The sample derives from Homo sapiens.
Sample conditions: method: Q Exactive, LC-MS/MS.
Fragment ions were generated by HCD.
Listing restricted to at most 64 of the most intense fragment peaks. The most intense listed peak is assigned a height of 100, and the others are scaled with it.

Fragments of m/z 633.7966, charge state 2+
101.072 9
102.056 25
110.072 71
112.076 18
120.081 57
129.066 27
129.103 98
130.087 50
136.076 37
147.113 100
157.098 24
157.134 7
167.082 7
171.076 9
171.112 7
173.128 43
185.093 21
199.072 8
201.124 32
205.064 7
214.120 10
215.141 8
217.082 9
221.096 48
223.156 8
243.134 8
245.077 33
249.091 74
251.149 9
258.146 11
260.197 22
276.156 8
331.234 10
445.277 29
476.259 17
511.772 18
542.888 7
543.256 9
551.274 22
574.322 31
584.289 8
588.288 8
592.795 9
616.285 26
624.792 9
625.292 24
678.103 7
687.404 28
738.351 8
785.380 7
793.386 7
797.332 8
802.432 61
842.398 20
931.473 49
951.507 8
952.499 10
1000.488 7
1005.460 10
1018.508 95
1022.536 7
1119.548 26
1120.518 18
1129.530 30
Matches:
- M(+15.99)TSEDLENALK: 99%
Mods: oxidation on M1; Formula: C51H87N13O22S; Bond coverage: 10 of 10; Order not shown by the fragments: none
Assignments: y1 = 147.113 | y2 = 260.197 | y3 = 331.234 | y4 = 445.277 | y5 = 574.322 | y6 = 687.404 | y7 = 802.432 | y8 = 931.473 | y9 = 1018.508 | y10 = 1119.548 | b2 = 249.091 | y1-H2O = 129.103 | y1-NH3 = 130.087 | y9-H2O = 1000.488 | y10-H2O²⁺ = 551.274 | b2-CH4SO = 185.093 | a2 = 221.096 | p-H2O²⁺ = 624.792 | int. SE-H2O = 199.072 | int. LE-CO = 215.141 | int. SE = 217.082 | int. LE = 243.134 | int. ED = 245.077 | immonium E = 102.056